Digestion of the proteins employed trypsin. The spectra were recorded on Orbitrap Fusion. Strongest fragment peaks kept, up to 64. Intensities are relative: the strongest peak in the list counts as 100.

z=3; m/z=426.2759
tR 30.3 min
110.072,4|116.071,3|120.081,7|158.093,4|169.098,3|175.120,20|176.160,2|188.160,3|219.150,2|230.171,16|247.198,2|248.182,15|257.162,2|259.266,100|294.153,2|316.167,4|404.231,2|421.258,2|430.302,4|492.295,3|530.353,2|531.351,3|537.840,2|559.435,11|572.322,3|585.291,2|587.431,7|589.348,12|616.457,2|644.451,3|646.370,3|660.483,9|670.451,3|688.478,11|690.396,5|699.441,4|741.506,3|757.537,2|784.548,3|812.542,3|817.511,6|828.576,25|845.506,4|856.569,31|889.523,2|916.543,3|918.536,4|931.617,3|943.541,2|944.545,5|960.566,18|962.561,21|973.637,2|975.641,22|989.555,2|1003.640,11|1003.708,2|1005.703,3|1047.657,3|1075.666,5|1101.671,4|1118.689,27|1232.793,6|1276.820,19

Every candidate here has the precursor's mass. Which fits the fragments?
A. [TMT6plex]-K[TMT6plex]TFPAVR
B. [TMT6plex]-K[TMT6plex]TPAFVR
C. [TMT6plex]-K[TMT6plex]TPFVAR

B: [TMT6plex]-K[TMT6plex]TPAFVR. b and y ions matched in the spectrum: 6 for A, 9 for B and 6 for C.

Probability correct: 99%
Peak annotations:
  120.081 immonium F
  158.093 y1-NH3
  175.120 y1
  230.171 tag ion
  257.162 y2-NH3
  316.167 int(PAF)
  404.231 y3-NH3
  421.258 y3
  492.295 y4
  559.435 a1
  572.322 y5-NH3
  587.431 b1
  589.348 y5
  660.483 a2
  688.478 b2
  690.396 y6
  757.537 a3
  828.576 a4
  856.569 b4
  975.641 a5
  1003.640 b5
  1276.820 precursor